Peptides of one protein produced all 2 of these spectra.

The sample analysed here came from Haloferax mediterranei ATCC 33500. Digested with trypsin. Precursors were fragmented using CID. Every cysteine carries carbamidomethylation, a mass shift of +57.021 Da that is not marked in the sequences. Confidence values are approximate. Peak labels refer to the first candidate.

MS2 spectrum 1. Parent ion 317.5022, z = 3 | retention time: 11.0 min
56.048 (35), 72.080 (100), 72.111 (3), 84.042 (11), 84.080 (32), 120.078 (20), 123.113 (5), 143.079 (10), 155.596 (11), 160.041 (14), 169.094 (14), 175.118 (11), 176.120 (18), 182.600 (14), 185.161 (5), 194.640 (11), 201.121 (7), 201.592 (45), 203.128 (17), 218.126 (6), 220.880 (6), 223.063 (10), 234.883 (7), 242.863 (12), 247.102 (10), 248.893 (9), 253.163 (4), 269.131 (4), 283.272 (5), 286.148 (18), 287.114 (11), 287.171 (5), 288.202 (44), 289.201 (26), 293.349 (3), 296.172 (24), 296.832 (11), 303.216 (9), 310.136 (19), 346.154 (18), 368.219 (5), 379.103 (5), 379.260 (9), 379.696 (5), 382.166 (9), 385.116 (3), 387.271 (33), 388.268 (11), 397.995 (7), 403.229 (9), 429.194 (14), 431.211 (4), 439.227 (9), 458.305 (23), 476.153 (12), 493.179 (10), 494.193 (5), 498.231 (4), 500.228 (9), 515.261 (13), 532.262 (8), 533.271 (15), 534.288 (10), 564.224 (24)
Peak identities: [(175.118, "y1"), (288.202, "y2"), (387.271, "y3"), (458.305, "y4"), (346.154, "b3"), (247.102, "b4^2+"), (564.224, "b5"), (169.094, "b2-NH3"), (500.228, "b5-CH4SO"), (72.080, "imm V"), (84.080, "imm K-NH3")]
Candidates:
1) KGCM[Oxidation]AVIR: 95%

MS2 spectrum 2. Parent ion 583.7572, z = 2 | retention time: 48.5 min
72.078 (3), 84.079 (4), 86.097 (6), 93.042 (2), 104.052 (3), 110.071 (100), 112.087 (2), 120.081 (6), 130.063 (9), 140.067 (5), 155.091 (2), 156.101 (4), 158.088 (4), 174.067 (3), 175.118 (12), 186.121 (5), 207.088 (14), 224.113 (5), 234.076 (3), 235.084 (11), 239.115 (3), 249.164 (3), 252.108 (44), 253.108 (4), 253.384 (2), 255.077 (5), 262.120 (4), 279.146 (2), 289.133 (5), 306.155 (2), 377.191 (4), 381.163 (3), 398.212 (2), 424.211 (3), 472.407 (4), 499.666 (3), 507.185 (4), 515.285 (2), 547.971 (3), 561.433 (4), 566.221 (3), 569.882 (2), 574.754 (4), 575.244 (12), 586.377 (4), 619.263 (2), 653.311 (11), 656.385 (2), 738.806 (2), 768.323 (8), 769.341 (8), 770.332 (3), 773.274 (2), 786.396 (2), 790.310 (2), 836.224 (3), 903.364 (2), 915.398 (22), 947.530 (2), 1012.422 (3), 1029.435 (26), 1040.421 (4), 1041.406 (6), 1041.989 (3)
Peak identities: [(175.118, "y1"), (306.155, "y2"), (377.191, "y3"), (653.311, "y5"), (768.323, "y6"), (915.398, "y7"), (1029.435, "y8"), (252.108, "b2"), (790.310, "b6"), (289.133, "y2-NH3"), (1012.422, "y8-NH3"), (235.084, "b2-NH3"), (381.163, "b3-H2O"), (773.274, "b6-NH3"), (224.113, "a2"), (574.754, "precursor-H2O^2+"), (575.244, "precursor-NH3^2+"), (262.120, "int(NF)"), (104.052, "imm M"), (110.071, "imm H"), (112.087, "imm R-NH3"), (120.081, "imm F")]
Candidates:
1) HNFDFEAMR: 99%

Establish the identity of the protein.
Copper-containing nitrite reductase (aniA, I3R6L2).

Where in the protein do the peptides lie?
HNFDFEAMR (221-229), KGCMAVIR (337-344).

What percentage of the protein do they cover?
The peptides cover 17 of the 359 residues, i.e. 5%.